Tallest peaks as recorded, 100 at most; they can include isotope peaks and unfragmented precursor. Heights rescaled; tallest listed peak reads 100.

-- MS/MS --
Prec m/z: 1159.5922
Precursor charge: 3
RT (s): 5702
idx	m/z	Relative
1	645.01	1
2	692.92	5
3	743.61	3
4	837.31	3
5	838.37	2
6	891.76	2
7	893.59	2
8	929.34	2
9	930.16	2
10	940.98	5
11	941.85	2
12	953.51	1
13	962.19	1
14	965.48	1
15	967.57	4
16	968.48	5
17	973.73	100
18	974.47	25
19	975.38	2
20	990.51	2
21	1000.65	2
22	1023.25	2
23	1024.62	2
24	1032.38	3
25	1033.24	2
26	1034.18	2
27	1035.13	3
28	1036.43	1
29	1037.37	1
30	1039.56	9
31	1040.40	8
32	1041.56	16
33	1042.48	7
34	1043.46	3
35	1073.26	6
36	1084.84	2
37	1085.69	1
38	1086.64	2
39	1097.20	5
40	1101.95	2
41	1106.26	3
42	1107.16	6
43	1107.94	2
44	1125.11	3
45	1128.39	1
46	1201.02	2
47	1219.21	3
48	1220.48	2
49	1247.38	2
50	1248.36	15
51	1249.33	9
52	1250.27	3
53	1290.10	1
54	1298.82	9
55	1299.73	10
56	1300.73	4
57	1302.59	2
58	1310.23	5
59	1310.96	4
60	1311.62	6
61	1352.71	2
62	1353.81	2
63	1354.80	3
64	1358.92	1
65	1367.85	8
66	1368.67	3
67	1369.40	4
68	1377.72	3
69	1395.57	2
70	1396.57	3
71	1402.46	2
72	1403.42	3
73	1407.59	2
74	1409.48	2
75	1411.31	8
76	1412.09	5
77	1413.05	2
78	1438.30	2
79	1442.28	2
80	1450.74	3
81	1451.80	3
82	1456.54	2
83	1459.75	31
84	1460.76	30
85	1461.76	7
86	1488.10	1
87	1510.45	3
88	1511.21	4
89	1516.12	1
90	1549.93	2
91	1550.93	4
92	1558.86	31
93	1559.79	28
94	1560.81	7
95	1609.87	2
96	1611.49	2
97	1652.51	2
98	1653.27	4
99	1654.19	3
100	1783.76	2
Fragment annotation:
  973.73 y28+++
  1459.75 y28++
  1558.86 y30++
  1041.56 y19++
  1248.36 y24++
  1298.82 y25++
  1039.56 b11
  1411.31 y27++
  1367.85 y12-NH3
  1106.26 y20++
  1368.67 y12-NH3 iso1
  1510.45 y29++
  1377.72 b15-H2O
  1396.57 b15 iso1
  1395.57 b15
Possible identities:
#1 TASTPTPPQTGGGLEPQANGETPQVAVIVR[Label:13C(6)15N(4)]PDDR[Label:13C(6)15N(4)] - strong
Modified residues: a heavy SILAC label on R30 and a heavy SILAC label on R34 | Formula: C134[13C]12H238N36[15N]8O53 | Organism: Homo sapiens | Precursor neutral mass: 3475.755 Da

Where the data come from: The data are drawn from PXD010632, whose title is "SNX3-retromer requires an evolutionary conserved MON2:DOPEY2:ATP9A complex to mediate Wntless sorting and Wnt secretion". Material from Homo sapiens was analysed. The sample: strain: RPE-1; material: cell lysate; extract: GFP nanotrap immunoprecipitation; silac channels: GFP (light), GFP-SNX3 (medium), GFP-SNX12 (heavy). Protease used: trypsin. For these measurements the instrument was LTQ Orbitrap Velos and fragmentation was done by CID. Fragment tolerance: 0.5 m/z.